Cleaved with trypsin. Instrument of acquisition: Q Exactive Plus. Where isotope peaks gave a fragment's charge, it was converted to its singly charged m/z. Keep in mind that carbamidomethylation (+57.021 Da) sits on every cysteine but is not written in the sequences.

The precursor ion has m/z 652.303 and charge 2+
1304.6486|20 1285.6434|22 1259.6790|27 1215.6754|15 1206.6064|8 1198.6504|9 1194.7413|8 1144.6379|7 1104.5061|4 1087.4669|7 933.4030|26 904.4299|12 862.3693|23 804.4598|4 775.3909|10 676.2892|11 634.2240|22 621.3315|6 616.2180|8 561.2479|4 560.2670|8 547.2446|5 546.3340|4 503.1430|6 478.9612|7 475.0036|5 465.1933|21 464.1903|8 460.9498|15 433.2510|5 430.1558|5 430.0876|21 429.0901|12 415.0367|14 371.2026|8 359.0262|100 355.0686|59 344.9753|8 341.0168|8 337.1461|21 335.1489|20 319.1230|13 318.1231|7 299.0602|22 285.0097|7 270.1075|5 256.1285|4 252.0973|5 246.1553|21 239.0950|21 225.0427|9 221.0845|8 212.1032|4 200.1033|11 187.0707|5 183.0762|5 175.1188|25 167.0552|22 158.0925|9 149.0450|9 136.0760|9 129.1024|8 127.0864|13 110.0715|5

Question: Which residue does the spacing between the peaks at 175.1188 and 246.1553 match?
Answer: They sit 71.0365 apart, and that matches alanine (A) (residue mass 71.0371).

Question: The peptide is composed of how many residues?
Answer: Its length is 11 residues.

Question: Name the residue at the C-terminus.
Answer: Arginine (R).

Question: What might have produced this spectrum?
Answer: AQK[Carbamyl]AWEEGDAR - 90%

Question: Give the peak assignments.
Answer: y1-NH3 158.0925, y1 175.1188, b2-NH3 183.0762, b2 200.1033, y2 246.1553, b3 371.2026, y5 547.2446, y6 676.2892, y7 862.3693, y8 933.4030, y9-NH3 1087.4669, y9 1104.5061

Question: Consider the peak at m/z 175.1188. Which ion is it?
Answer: It is y1 at m/z 175.1188: the last residue (R), charge 1+.